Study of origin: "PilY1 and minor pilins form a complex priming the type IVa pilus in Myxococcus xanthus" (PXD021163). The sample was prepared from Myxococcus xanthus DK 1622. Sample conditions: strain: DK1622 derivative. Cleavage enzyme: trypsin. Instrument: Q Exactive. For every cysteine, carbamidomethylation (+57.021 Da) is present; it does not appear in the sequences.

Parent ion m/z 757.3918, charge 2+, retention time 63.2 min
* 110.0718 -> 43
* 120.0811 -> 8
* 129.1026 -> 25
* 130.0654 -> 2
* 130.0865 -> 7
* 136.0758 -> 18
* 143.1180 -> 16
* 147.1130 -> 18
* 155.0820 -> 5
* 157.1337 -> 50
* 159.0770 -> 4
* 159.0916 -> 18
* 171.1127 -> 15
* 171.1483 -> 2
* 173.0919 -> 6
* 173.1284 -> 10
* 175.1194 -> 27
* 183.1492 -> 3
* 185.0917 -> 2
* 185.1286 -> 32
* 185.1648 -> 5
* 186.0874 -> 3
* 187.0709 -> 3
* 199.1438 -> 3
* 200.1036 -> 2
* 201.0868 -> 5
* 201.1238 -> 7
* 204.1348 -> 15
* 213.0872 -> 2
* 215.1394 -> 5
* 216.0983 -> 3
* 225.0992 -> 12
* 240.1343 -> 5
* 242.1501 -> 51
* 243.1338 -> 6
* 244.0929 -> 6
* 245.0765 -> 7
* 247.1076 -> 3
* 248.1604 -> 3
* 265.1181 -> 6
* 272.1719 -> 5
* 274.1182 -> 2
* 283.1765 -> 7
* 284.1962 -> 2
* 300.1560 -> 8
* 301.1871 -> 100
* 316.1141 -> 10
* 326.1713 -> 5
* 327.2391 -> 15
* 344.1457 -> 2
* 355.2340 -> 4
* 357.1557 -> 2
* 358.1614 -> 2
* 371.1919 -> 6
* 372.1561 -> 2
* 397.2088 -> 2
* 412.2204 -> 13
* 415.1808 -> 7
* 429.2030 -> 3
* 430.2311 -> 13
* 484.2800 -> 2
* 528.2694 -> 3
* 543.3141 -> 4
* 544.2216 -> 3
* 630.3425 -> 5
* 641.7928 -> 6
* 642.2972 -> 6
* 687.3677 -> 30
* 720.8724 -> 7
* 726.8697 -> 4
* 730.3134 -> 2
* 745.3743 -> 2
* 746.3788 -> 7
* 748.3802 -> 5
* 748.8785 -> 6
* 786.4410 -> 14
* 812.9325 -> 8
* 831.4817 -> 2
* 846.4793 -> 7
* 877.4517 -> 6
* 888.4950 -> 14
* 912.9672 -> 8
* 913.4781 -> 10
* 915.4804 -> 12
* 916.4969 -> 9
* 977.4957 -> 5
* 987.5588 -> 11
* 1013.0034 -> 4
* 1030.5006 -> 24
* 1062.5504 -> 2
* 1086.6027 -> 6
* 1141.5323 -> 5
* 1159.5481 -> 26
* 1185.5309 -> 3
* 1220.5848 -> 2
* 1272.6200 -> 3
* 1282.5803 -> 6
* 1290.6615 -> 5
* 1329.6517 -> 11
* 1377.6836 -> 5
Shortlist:
1. ALGLEDEVGSLEPGK	0.99
Modifications: none; Protein match: Amidohydrolase domain protein (MXAN_5705, Q1D0I0); Residues whose order the peaks leave open: A1-L2
Fragment assignments: y1-H2O at 129.1026; y1-NH3 at 130.0865; int. LG-CO at 143.1180; y1 at 147.1130; int. PG at 155.0820; a2 at 157.1337; int. LG at 171.1127; int. SL-CO at 173.1284; b2 at 185.1286; int. SL at 201.1238; y2 at 204.1348; int. LE-CO at 215.1394; b3 at 242.1501; int. LE at 243.1338; int. ED at 245.0765; y3-H2O at 283.1765; int. LGL at 284.1962; int. GLE at 300.1560; y3 at 301.1871; a4 at 327.2391; int. DEV at 344.1457; b4 at 355.2340; int. LED at 358.1614; int. LEPG at 397.2088; y4-H2O at 412.2204; int. GLED at 415.1808; y4 at 430.2311; b5 at 484.2800; y5 at 543.3141; y6 at 630.3425; y7 at 687.3677; parent-H2O++ at 748.3802; parent-NH3++ at 748.8785; y8 at 786.4410; y9 at 915.4804; y10 at 1030.5006; y11-H2O at 1141.5323; y11 at 1159.5481; y12 at 1272.6200; y13 at 1329.6517